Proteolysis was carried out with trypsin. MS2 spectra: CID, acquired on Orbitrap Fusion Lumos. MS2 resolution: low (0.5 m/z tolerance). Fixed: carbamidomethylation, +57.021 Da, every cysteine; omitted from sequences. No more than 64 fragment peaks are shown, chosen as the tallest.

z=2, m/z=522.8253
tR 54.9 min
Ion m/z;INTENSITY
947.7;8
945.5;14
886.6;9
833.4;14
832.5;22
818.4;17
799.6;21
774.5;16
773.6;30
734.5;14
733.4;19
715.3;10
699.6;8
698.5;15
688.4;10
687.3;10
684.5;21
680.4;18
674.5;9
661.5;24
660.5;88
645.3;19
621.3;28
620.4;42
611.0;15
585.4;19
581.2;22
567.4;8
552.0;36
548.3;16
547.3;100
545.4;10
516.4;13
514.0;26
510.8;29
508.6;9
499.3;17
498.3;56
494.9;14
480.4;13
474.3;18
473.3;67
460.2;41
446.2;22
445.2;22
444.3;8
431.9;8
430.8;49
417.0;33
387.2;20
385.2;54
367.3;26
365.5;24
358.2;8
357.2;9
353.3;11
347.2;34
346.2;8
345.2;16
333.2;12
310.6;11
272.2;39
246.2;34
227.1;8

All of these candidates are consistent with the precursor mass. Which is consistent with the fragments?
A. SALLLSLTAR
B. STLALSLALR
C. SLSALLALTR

A, namely SALLLSLTAR. Matching the b and y ions to the spectrum gives 15 for A, 0 for B and 2 for C.

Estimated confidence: confident
Ions assigned:
* 246.2 = y2
* 272.2 = b3
* 347.2 = y3
* 357.2 = a4
* 367.3 = b4-H2O
* 385.2 = b4
* 387.2 = y7²⁺
* 444.3 = y8²⁺
* 460.2 = y4
* 480.4 = b5-H2O
* 498.3 = b5
* 499.3 = b5 isotope
* 514.0 = parent-H2O²⁺
* 547.3 = y5
* 548.3 = y5 isotope
* 567.4 = b6-H2O
* 585.4 = b6
* 660.5 = y6
* 661.5 = y6 isotope
* 680.4 = b7-H2O
* 698.5 = b7
* 699.6 = b7 isotope
* 773.6 = y7
* 774.5 = y7 isotope
* 799.6 = b8
* 886.6 = y8